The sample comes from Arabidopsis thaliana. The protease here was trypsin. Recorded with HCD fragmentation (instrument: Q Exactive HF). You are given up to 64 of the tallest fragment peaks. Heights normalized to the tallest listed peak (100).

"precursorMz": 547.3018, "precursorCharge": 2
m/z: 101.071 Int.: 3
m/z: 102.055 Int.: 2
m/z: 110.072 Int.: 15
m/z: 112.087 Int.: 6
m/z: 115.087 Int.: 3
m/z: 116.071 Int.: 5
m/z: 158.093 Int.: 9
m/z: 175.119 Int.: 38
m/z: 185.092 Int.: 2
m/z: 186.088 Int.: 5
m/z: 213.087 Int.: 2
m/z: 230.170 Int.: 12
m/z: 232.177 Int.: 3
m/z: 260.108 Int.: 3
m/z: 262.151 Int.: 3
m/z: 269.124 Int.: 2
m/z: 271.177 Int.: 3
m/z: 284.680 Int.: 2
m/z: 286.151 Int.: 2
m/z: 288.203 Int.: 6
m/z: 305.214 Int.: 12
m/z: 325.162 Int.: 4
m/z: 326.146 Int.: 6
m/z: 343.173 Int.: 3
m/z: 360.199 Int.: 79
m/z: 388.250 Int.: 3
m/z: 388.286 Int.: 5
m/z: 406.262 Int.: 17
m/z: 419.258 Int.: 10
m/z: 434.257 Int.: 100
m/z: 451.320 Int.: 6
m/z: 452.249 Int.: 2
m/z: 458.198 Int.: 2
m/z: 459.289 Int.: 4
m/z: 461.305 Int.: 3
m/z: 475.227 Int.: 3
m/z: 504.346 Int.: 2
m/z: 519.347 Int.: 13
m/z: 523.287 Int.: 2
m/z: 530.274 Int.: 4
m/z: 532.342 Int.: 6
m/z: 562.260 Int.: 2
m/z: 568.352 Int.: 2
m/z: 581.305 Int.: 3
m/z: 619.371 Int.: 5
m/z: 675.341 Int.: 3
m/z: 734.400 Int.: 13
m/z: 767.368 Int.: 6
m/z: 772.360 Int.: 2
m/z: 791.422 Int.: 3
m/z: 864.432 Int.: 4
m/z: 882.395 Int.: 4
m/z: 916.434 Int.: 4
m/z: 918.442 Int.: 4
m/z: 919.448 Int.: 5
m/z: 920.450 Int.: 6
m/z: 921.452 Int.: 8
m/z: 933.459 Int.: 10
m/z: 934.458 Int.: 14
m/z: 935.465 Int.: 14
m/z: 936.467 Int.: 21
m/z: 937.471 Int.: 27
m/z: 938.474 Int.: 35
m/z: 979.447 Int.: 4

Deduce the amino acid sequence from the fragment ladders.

The precursor's neutral mass is 1092.589 Da, given m/z 547.3018 and charge 2+.

With water plus a proton (19.018) as the starting point, the y ladder from the C-terminus reads:
y1 175.119: +156.101 = R
y3 360.199: +185.080 = a gap that may be A + N, or G + Q (this step gives no order)
y4 475.227: +115.028 = D
y5 562.260: +87.033 = S
y6 675.341: +113.081 = L/I
Remainder from the last y ion to MH+: 418.26 = N with the terminal +304.21

In the b series, reading runs from the N-terminus and begins at a proton (1.007):
b1 419.258: +418.251 = N with the terminal +304.21
b2 532.342: +113.084 = L/I
b3 619.371: +87.029 = S
b4 734.400: +115.029 = D
b5 791.422: +57.022 = G
Gap between the last b ion and the whole peptide (MH+, less water): 284.16 = a gap that may be Q + R (this step gives no order)

The complement of y 175.119 lies 128.06 from b 791.422: Q

(tmtpro)-NLSDGQR matches; calculated mass 1092.585 Da. The ladders do not distinguish L from I.

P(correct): 99%
Annotation: 101.071 = imm. Q, 112.087 = imm. R-NH3, 158.093 = y(1)-NH3, 175.119 = y(1), 286.151 = y(2)-NH3, 305.214 = whole tag, 343.173 = y(3)-NH3, 360.199 = y(3), 419.258 = b(1), 458.198 = y(4)-NH3, 475.227 = y(4), 504.346 = a(2), 532.342 = b(2), 562.260 = y(5), 619.371 = b(3), 675.341 = y(6), 734.400 = b(4), 791.422 = b(5)